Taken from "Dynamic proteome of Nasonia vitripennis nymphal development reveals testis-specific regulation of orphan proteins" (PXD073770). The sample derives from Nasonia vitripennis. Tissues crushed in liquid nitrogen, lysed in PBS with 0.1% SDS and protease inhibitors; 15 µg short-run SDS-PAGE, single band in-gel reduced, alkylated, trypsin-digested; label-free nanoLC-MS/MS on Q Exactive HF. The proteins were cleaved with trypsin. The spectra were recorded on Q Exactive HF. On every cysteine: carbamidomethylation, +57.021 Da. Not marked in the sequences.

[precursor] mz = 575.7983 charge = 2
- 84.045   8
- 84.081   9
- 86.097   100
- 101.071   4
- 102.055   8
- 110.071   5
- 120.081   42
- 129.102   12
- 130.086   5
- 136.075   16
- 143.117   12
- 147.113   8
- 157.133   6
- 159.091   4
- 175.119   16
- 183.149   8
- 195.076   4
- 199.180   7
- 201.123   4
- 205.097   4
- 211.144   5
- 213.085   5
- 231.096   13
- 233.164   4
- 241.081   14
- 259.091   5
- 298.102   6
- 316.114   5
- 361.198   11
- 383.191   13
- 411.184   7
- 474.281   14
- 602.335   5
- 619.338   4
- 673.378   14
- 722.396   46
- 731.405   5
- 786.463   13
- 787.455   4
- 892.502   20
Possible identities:
1. EEGLFTLWR	almost certain
Modified residues: none; Elemental formula: C54H79N13O15; Calculated monoisotopic mass: 1149.5819 Da; Precursor error: +0.2 ppm; Share of listed intensity explained: 64%; Backbone bonds with an ion: 6 of 8; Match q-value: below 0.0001; Species: Nasonia vitripennis; Observed mass: 1149.582 Da
Labelled peaks: 84.045 (immonium E-H2O); 86.097 (immonium L/I); 102.055 (a1); 120.081 (immonium F); 159.091 (immonium W); 175.119 (y1); 231.096 (a2); 241.081 (b2-H2O); 259.091 (b2); 298.102 (b3-H2O); 316.114 (b3); 361.198 (y2); 411.184 (b4-H2O); 474.281 (y3); 722.396 (y5); 892.502 (y7)